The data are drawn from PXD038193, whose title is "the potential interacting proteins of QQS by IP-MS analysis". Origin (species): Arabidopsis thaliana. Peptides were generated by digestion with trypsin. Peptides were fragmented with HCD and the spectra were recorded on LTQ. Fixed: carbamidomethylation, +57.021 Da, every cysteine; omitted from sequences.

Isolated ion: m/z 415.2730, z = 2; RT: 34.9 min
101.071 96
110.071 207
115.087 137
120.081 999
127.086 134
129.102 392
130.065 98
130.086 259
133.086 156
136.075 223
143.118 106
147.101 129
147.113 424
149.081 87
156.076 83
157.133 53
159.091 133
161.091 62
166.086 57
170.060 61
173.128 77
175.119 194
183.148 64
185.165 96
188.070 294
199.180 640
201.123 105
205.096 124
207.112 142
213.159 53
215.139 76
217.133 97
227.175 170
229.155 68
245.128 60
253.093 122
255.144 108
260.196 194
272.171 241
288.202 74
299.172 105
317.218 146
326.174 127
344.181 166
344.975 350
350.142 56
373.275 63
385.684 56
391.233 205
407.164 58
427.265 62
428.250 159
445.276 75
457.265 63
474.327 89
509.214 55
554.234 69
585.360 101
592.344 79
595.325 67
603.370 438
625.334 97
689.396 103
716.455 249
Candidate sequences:
1) LLETLLK: very high
Modified residues: none; Molecular formula: C39H72N8O11; Calculated mass: 828.5321 Da; Share of listed intensity explained: 33%; Cleavages seen: 6 of 6
Matched peaks:
y1 147.113
y2 260.196
y4 474.327
y5 603.370
y6 716.455
b2 227.175
b4 457.265
y1-H2O 129.102
y1-NH3 130.086
y4-NH3++ 229.155
y5-H2O 585.360
a2 199.180
int(LET) 344.181
Probable second peptide in the scan: GPDHFPFQGLK (3+), giving y3 317.218, b4 407.164, y4 445.276, b5 554.234, y5 592.344, y6 689.396